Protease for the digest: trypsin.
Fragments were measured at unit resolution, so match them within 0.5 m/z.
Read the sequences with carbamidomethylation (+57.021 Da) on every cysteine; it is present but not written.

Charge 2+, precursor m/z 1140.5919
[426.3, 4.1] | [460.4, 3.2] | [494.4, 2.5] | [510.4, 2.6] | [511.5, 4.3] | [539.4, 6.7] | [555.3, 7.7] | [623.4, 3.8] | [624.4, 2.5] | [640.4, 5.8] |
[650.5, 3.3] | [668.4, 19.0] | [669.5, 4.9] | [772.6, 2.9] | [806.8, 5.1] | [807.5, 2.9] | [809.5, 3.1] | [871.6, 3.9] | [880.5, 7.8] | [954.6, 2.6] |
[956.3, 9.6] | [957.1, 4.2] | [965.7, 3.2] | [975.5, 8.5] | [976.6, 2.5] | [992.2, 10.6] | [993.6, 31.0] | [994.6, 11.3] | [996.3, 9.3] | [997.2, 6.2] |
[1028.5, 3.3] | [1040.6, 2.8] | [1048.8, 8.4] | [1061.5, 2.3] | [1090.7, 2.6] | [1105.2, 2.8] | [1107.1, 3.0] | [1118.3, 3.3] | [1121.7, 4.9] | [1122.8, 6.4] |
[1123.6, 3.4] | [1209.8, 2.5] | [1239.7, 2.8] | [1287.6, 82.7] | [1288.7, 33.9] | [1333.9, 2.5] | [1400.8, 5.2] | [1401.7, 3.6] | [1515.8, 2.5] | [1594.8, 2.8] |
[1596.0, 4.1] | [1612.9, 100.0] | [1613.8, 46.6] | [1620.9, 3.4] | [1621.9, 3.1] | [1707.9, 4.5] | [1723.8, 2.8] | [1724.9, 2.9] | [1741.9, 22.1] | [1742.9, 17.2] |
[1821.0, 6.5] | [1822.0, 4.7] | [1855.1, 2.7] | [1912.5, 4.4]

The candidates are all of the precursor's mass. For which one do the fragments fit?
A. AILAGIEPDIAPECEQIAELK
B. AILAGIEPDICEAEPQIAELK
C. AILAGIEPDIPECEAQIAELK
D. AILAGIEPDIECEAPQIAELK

AILAGIEPDIPECEAQIAELK (C). Matching the b and y ions to the spectrum gives 20 for A, 20 for B, 23 for C and 21 for D.

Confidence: high
Fragment annotation:
| m/z | ion |
|---|---|
| 426.3 | b5 |
| 460.4 | y4 |
| 511.5 | a6 |
| 539.4 | b6 |
| 555.3 | y5-H2O |
| 640.4 | a7 |
| 650.5 | b7-H2O |
| 668.4 | b7 |
| 669.5 | b7 isotope |
| 772.6 | y7 |
| 871.6 | y15++ |
| 880.5 | b9 |
| 956.3 | y17++ |
| 965.7 | a10 |
| 975.5 | b10-H2O |
| 976.6 | b10-H2O isotope |
| 992.2 | y18++ |
| 993.6 | b10 |
| 994.6 | b10 isotope |
| 1048.8 | y19++ |
| 1061.5 | y9 |
| 1090.7 | b11 |
| 1105.2 | y20++ |
| 1287.6 | y11 |
| 1288.7 | y11 isotope |
| 1400.8 | y12 |
| 1401.7 | y12 isotope |
| 1515.8 | y13 |
| 1594.8 | y14-H2O |
| 1612.9 | y14 |
| 1613.8 | y14 isotope |
| 1707.9 | b16 |
| 1723.8 | y15-H2O |
| 1741.9 | y15 |
| 1742.9 | y15 isotope |
| 1821.0 | b17 |
| 1822.0 | b17 isotope |
| 1855.1 | y16 |